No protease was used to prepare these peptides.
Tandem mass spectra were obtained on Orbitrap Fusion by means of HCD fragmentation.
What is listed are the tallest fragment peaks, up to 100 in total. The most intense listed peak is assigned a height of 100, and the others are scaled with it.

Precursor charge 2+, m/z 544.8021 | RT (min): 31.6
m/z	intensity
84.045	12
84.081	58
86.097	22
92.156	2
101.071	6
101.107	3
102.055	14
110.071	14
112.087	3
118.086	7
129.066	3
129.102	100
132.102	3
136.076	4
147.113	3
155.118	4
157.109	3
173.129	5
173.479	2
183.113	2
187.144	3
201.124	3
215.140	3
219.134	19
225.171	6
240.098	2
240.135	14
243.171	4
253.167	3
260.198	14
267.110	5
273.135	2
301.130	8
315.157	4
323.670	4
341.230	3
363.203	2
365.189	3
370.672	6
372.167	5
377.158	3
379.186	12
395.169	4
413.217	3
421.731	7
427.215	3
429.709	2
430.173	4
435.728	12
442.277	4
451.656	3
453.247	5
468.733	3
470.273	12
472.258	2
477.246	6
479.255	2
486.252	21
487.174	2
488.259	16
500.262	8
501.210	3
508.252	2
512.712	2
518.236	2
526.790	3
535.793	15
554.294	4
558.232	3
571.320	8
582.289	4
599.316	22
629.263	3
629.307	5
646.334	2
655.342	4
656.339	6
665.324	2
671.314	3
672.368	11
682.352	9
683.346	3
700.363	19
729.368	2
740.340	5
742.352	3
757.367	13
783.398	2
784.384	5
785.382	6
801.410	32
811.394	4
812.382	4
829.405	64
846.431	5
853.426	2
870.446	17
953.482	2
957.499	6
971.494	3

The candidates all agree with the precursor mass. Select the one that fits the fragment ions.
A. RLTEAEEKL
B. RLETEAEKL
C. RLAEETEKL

C, peptide RLAEETEKL. In terms of matched b and y ions, the counts are 7 for A, 6 for B and 9 for C.

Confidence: firm, 99%
Fragment matches: imm E-H2O = 84.045 | imm K-NH3 = 84.081 | imm L/I = 86.097 | imm K = 101.107 | imm E = 102.055 | imm R-NH3 = 112.087 | y(1) = 132.102 | y(2)-NH3 = 243.171 | b(2)-NH3 = 253.167 | y(2) = 260.198 | b(3) = 341.230 | a(4) = 442.277 | b(4)-NH3 = 453.247 | b(4) = 470.273 | b(8)²⁺ = 479.255 | p-H2O²⁺ = 535.793 | a(5) = 571.320 | b(5)-NH3 = 582.289 | b(5) = 599.316 | a(6) = 672.368 | b(6)-H2O = 682.352 | b(6) = 700.363 | a(7) = 801.410 | b(7)-H2O = 811.394 | b(7)-NH3 = 812.382 | b(7) = 829.405 | b(8) = 957.499
Probable second peptide in the scan: KAYHEQLTV [z=2] - y(1) = 118.086 | y(2) = 219.134 | b(3) = 363.203 | b(4) = 500.262 | b(5) = 629.307 | b(6) = 757.367 | b(7) = 870.446 | b(8) = 971.494